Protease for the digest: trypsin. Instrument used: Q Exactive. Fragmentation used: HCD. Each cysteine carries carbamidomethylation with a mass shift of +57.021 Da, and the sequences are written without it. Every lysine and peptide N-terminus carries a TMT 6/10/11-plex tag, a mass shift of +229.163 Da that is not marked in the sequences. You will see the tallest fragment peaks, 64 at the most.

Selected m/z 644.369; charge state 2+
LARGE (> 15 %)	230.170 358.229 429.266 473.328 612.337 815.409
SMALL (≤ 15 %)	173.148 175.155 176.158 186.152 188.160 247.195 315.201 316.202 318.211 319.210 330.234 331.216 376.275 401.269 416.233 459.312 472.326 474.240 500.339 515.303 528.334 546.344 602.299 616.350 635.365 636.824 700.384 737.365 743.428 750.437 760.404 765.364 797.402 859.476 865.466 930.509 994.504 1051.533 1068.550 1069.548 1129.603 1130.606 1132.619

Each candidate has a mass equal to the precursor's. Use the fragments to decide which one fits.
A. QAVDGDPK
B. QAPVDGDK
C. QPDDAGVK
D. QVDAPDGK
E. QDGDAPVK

Best fit: A
Matches (b and y ions) = 10 for A, 5 for B, 3 for C, 3 for D and 3 for E.

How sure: secure
Fragment assignments:
  473.328 y2
  815.409 b6
  230.170 whole tag
  429.266 b2
  358.229 b1
  528.334 b3
  376.275 y1
  330.234 a1
  760.404 y5
  401.269 a2
  500.339 a3
  930.509 y7
  797.402 b6-H2O
  700.384 b5
  859.476 y6
  635.365 precursor-H2O++